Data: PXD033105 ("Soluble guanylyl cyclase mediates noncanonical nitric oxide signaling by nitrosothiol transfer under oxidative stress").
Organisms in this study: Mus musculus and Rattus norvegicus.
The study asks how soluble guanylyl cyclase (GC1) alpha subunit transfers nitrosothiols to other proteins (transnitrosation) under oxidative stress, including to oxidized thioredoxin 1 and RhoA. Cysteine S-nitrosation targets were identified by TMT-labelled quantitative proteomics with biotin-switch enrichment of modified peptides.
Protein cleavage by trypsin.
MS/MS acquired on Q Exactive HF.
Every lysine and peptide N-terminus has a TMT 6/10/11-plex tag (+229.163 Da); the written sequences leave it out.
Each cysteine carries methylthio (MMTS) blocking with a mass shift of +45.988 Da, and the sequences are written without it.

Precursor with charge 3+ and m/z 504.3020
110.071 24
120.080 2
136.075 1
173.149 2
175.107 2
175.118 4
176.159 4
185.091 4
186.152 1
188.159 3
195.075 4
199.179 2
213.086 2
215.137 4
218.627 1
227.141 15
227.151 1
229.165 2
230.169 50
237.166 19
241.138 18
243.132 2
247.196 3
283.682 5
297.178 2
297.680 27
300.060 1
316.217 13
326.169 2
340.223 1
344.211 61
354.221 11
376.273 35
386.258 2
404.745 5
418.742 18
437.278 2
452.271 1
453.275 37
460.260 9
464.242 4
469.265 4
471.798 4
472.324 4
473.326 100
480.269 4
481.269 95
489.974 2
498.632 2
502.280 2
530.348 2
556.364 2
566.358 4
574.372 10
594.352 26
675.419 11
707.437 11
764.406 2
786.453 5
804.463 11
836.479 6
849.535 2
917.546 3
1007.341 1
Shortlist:
* NHLLETTPK 0.99
Modifications: only the fixed ones
Chemical formula: C62[13C]8H117N15[15N]2O19
Theoretical neutral mass: 1509.8921 Da
Explained intensity: 86%
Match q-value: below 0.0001
Peak identities:
110.071 24 H immonium
120.080 2 ?
136.075 1 ?
173.149 2 ?
175.107 2 ?
175.118 4 ?
176.159 4 ?
185.091 4 ?
186.152 1 ?
188.159 3 ?
195.075 4 ?
199.179 2 ?
213.086 2 ?
215.137 4 internal LE-CO
218.627 1 ?
227.141 15 ?
227.151 1 ?
229.165 2 ?
230.169 50 tag ion
237.166 19 y2++
241.138 18 b2++
243.132 2 internal LE
247.196 3 ?
283.682 5 ?
297.178 2 ?
297.680 27 b3++
300.060 1 ?
316.217 13 a1
326.169 2 ?
340.223 1 ?
344.211 61 b1
354.221 11 b4++
376.273 35 y1
386.258 2 ?
404.745 5 ?
418.742 18 b5++
437.278 2 ?
452.271 1 ?
453.275 37 a2
460.260 9 b6-H2O++
464.242 4 b2-NH3
469.265 4 b6++
471.798 4 ?
472.324 4 ?
473.326 100 y2
480.269 4 ?
481.269 95 b2
489.974 2 ?
498.632 2 ?
502.280 2 ?
530.348 2 ?
556.364 2 y3-H2O
566.358 4 a3
574.372 10 y3
594.352 26 b3
675.419 11 y4
707.437 11 b4
764.406 2 ?
786.453 5 y5-H2O
804.463 11 y5
836.479 6 b5
849.535 2 ?
917.546 3 y6
1007.341 1 ?